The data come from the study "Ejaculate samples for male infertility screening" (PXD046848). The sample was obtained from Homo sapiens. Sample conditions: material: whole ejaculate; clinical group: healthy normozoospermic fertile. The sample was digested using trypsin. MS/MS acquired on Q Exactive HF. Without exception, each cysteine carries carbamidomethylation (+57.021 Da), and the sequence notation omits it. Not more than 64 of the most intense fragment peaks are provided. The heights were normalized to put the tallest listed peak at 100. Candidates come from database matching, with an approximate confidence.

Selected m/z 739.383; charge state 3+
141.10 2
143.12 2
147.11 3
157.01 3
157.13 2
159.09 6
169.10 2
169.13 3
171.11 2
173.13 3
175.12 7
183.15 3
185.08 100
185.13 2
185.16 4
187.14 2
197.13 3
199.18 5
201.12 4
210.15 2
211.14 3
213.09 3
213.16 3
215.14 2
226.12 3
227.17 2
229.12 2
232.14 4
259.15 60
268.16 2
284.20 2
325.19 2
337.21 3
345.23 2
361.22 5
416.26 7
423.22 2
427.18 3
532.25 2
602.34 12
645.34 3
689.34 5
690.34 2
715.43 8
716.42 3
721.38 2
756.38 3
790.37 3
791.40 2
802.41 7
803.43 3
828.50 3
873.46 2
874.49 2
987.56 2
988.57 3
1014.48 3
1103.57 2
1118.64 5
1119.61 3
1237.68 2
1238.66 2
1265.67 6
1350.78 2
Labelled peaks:
175.12	y1
232.14	y2
345.23	y3
416.26	y4
602.34	y5
715.43	y6
828.50	y7
1103.57	y9
211.14	b2
689.34	b6
802.41	b7
1014.48	b9
183.15	a2
159.09	imm(W)
First choice: LPVMTM[Oxidation]IPDVDCLLWAIGR, likely, 70%; LPVM[Oxidation]TMIPDVDCLLWAIGR, long shot, 30%
Localization is not certain.